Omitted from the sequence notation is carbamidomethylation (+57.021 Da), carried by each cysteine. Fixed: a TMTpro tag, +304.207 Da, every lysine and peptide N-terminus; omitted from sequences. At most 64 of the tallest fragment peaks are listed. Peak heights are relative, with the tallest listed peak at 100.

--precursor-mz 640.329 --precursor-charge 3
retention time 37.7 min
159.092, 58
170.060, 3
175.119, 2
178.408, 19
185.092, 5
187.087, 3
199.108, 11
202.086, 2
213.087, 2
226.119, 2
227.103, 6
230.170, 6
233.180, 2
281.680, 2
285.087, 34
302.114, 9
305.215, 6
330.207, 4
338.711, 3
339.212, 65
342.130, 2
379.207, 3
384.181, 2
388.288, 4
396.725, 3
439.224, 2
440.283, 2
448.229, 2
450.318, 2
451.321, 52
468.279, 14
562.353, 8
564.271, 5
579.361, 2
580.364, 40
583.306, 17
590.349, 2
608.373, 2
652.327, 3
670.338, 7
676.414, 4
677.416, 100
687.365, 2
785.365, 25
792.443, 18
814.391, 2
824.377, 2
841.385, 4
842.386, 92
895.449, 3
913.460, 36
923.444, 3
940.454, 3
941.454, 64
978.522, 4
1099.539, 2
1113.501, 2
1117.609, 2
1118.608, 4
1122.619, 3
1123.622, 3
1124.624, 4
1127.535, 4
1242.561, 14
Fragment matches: {"y1+ +K": 451.321, "y2+ +E": 580.364, "y3+ +P": 677.416, "y3++": 339.212, "y4+ +D": 792.443, "y4++": 396.725, "y5+ +W": 978.522, "b1+ +Y": 468.279, "b2+ +D": 583.306, "b3+ +S": 670.338, "b4+ +D": 785.365, "b5+ +G": 842.386, "b6+ +V": 941.454, "b7+ +W": 1127.535, "b8+ +D": 1242.561, "y2-H2O+": 562.353, "y2-H2O++": 281.680, "y3-H2O++": 330.207, "b3-H2O+": 652.327, "b5-H2O+": 824.377, "b6-H2O+": 923.444, "a1+": 440.283, "a5+": 814.391, "a6+": 913.460, "a7+": 1099.539, "internal DP-CO": 185.092, "internal PE-CO": 199.108, "internal DP": 213.087, "internal PE": 227.103, "internal WD": 302.114, "internal DPE": 342.130, "immonium W": 159.092, "whole tag": 305.215}
First choice: YDSDGVWDPEK
Match probability: 0.99
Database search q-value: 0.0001
Protein match: Eukaryotic translation initiation factor 4E transporter (EIF4ENIF1, Q9NRA8)
Taxon: Homo sapiens
Precursor neutral mass: 1917.965 Da
Order not fixed by the main ion series: none

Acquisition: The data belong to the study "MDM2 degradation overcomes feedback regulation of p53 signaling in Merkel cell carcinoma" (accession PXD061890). Origin (species): Homo sapiens. Digestion enzyme: trypsin. Instrument used: Orbitrap Fusion Lumos. Fragmentation used: HCD.